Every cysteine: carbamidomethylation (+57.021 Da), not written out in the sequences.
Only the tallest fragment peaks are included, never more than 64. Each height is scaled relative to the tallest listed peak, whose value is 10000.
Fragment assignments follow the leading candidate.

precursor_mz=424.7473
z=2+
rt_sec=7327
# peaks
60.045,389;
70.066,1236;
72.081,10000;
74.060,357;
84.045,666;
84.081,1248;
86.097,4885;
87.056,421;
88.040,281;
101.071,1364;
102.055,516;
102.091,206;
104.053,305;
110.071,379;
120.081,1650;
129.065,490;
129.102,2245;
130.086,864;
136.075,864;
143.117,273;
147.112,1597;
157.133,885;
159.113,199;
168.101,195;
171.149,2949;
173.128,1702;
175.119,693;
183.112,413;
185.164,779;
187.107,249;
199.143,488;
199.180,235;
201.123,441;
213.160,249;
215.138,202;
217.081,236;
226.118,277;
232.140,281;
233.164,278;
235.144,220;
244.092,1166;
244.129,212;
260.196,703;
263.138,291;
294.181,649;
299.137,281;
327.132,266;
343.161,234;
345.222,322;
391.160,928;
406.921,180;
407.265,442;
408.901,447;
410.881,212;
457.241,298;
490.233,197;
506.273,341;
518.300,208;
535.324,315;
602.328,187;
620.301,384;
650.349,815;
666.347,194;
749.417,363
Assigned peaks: 147.112: y1 +K; 260.196: y2 +L; 407.265: y3 +F; 535.324: y4 +Q; 650.349: y5 +D; 749.417: y6 +V; 199.143: b2 +VV; 129.102: y1-H2O; 130.086: y1-NH3; 518.300: y4-NH3; 171.149: a2; 244.092: internal DQ; 343.161: internal VDQ; 391.160: internal DQF; 72.081: immonium V; 84.045: immonium Q-NH3; 84.081: immonium K-NH3; 86.097: immonium L/I; 88.040: immonium D; 101.071: immonium Q; 120.081: immonium F
Top candidate: VVDQFLK
Assignment confidence: very high, 99%
Precursor mass error: -0.4 ppm
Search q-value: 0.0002
Order taken from the database: none

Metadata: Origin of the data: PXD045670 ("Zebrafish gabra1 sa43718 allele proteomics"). Organism of origin: Danio rerio. Recorded for this sample: material: whole brain homogenate. The peptides come from proteins digested with trypsin. Acquisition was done on Q Exactive.